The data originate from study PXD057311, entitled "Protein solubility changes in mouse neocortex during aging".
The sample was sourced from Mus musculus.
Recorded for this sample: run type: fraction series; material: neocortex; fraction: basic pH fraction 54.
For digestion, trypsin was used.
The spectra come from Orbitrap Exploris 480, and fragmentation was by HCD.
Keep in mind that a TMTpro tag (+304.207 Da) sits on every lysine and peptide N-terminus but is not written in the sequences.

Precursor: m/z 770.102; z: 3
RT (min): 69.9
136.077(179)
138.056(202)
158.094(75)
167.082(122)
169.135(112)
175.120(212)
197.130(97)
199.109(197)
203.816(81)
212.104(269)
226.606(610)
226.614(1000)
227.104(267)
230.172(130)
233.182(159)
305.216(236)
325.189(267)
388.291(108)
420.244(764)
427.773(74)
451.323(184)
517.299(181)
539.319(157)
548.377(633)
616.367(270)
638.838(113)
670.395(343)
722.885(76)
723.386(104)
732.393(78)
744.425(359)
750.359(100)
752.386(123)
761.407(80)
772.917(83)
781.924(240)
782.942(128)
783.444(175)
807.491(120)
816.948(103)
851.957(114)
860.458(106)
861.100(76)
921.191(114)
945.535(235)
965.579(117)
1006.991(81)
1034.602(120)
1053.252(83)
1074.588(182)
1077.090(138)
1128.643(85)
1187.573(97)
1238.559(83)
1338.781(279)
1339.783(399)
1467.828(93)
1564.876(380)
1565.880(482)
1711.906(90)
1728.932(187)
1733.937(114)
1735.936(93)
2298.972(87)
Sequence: DPVQPEPIYAESAKR, 99%
Mods: only the fixed ones | Elemental formula: C91[13C]14H168N22[15N]4O31 | Theoretical neutral mass: 2307.2720 Da | Matched intensity: 37% | Protein: Inactive tyrosine-protein kinase PRAG1 (Prag1, Q571I4) | Location: 383-397 | Order taken from the database: P7-I8, A10-K14
Annotated peaks: 420.244 b1; 1565.880 y11 isotope; 1339.783 y9 isotope; 1564.876 y11; 744.425 b4; 1338.781 y9; 616.367 b3; 325.189 int(PVQ); 305.216 cleaved tag; 175.120 y1; 517.299 b2; 136.077 immonium Y; 783.444 y11²⁺ isotope; 782.942 y11²⁺; 965.579 y6; 1467.828 y10; 1128.643 y7; 158.094 y1-NH3